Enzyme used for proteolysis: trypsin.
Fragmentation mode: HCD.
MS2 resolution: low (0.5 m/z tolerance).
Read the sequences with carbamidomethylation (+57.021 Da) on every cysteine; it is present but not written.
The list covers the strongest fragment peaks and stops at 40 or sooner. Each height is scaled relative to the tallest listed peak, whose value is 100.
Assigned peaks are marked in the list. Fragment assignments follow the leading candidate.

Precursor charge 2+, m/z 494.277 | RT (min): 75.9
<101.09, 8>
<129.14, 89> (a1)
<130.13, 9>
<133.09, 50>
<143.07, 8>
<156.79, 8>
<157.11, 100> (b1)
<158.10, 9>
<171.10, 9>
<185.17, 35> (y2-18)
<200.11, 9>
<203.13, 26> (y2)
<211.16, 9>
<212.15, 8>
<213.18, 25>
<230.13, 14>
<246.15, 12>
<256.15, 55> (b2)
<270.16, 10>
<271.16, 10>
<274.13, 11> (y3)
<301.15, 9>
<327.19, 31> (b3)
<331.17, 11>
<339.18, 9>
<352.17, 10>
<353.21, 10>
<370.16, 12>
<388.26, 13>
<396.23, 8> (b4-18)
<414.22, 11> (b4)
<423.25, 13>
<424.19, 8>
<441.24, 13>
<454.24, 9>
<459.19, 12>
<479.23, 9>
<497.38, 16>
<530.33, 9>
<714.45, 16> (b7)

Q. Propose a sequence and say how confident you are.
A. (+43.01)-LVASTQAALA
Confidence: high

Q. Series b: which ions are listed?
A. b1, b2, b3, b4 and b7.

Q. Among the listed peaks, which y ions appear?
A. y2 and y3.

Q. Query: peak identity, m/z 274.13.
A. The identity of the m/z 274.13 peak is y3: the last 3 residues (ALA), charge 1+.

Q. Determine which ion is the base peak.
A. At m/z 157.11: b1, corresponding to the first residue (L), charge 1+.